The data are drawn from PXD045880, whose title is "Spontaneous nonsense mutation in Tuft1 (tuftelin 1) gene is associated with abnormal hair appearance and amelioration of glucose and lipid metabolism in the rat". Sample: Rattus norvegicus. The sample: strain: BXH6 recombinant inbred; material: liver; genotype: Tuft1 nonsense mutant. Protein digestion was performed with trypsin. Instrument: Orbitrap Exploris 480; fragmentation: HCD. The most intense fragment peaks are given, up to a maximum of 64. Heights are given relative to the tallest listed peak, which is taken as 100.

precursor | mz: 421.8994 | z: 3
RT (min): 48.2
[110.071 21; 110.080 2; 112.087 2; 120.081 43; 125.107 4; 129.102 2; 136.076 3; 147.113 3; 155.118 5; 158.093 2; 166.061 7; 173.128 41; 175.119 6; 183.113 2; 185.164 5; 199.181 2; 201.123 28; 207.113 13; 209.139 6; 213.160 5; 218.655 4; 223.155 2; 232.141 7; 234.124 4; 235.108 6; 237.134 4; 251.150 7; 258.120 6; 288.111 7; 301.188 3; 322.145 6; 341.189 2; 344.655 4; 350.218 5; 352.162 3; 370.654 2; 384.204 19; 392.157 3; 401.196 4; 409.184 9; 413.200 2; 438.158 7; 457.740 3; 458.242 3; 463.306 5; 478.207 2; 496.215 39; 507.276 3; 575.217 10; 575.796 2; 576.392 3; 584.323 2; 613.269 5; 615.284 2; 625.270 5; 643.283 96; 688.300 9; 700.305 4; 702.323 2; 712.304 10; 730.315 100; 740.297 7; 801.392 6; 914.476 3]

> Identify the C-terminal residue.
Arginine, i.e. R.

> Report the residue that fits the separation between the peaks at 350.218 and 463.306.
The residue mass of leucine or isoleucine (L/I) is 113.084, which matches the gap of 113.088.

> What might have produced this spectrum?
IHVLILHNC[+45.9877]R (very high)

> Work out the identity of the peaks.
imm H at 110.071, y9(3+) at 384.204, y4 at 575.217, y5 at 688.300, b2 at 251.150, y4(2+) at 288.111, y3 at 438.158, y6 at 801.392, y1 at 175.119, b4 at 463.306, b3 at 350.218, y6(2+) at 401.196, y5(2+) at 344.655, y7 at 914.476, y8(2+) at 507.276, b5 at 576.392, y7(2+)+i at 458.242, y7(2+) at 457.740, a2 at 223.155, y9(2+) at 575.796, imm R-NH3 at 112.087, y1-NH3 at 158.093